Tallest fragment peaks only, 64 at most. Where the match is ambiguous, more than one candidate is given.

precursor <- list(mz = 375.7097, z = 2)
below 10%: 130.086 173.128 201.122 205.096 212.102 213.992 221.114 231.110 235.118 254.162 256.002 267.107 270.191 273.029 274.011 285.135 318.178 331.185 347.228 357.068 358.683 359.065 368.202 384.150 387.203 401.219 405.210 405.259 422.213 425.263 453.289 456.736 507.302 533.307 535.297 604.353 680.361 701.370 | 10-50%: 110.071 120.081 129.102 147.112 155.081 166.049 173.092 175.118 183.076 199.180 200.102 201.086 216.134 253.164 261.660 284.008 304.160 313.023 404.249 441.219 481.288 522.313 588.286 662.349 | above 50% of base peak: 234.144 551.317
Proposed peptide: AQFGISK (prob. 99%)
Mods: none
Formula: C34H55N9O10
Theoretical neutral mass: 749.4072 Da
Error: -3.1 ppm
Explained intensity: 47%
Cleavages seen: 5 of 6
Protein: Thioredoxin domain-containing protein 3 (NME8, Q8N427)
Observed mass: 749.405 Da
Order taken from the database: A1-Q2
Interpreted peaks: 551.317 y5, 234.144 y2, 120.081 F immonium, 404.249 y4, 200.102 b2, 662.349 y6-NH3, 183.076 b2-NH3, 129.102 y1-H2O, 216.134 y2-H2O, 147.112 y1, 347.228 y3, 331.185 y6-H2O²⁺, 130.086 y1-NH3, 533.307 y5-H2O, 318.178 int FGI, 405.210 int FGIS, 173.128 int IS-CO, 201.122 int IS, 205.096 int FG

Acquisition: Organism of origin: Homo sapiens. The sample was digested using trypsin. Peptide fragmentation: HCD.